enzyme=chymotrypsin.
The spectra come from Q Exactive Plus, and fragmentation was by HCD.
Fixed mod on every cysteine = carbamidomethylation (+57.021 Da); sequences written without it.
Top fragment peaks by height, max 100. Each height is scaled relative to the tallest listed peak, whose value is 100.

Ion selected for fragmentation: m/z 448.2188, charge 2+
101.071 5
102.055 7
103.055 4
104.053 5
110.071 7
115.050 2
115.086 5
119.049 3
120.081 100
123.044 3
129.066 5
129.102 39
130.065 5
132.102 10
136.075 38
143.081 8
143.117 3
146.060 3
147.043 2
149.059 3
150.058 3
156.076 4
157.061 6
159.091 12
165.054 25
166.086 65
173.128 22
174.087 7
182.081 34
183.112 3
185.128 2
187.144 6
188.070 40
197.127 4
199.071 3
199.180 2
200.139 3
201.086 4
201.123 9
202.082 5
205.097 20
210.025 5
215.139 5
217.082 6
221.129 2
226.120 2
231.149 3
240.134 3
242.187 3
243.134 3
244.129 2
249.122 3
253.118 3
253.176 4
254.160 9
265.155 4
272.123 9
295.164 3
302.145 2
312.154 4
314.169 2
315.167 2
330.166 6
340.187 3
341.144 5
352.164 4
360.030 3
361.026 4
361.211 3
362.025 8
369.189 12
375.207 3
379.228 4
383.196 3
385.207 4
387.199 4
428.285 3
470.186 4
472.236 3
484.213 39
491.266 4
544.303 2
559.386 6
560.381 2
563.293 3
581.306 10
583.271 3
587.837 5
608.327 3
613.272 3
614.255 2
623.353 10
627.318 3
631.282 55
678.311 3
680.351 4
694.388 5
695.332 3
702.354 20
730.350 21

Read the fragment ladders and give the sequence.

Since the precursor at m/z 448.2188 has charge 2+, its neutral mass is 894.423 Da.

b series, read from the N-terminus, beginning at a proton (1.007):
b2 254.160: +253.153 = a gap, perhaps P + R
b3 369.189: +115.029 = D
b4 484.213: +115.024 = D
b5 631.282: +147.069 = F
b6 730.350: +99.068 = V
Subtract the last b ion from the whole peptide (MH+, less water): 147.07 = F

Sequence with mass gaps: {253.153}DDFVF.

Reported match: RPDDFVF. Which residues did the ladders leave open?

253.153 Da is RP, whose residues add up to 253.154.
The peptide's calculated mass is 894.424 Da.

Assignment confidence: 0.99
Labelled peaks:
166.086,y1 +F
265.155,y2 +V
254.160,b2 +RP
369.189,b3 +D
484.213,b4 +D
631.282,b5 +F
730.350,b6 +V
352.164,b3-NH3
613.272,b5-H2O
614.255,b5-NH3
702.354,a6
120.081,F immonium